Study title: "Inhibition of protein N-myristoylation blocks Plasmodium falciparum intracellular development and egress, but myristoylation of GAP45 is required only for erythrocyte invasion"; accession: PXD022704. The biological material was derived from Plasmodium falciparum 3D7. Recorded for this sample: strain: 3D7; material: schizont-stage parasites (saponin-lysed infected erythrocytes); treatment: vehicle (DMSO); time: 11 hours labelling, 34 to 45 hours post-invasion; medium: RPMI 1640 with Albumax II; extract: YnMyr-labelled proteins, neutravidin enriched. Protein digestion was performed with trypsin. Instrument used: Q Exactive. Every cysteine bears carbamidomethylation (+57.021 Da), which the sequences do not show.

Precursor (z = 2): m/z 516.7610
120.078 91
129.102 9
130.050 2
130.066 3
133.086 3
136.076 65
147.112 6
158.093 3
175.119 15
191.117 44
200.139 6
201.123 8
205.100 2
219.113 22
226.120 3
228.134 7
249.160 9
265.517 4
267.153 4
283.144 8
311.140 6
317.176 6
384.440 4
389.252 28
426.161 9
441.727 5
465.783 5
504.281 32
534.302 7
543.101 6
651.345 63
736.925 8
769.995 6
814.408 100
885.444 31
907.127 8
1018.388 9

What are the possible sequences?
* FAYFDLTR, confident, 99%

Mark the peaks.
immonium Y 136.076, y(1)-NH3 158.093, y(1) 175.119, a(2) 191.117, b(2) 219.113, YF-CO internal 283.144, YF internal 311.140, y(5)-H2O^2 317.176, y(3) 389.252, y(4) 504.281, y(5) 651.345, y(6) 814.408, y(7) 885.444

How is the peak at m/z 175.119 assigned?
That's y(1) at m/z 175.119, in other words the last residue (R), charge 1+.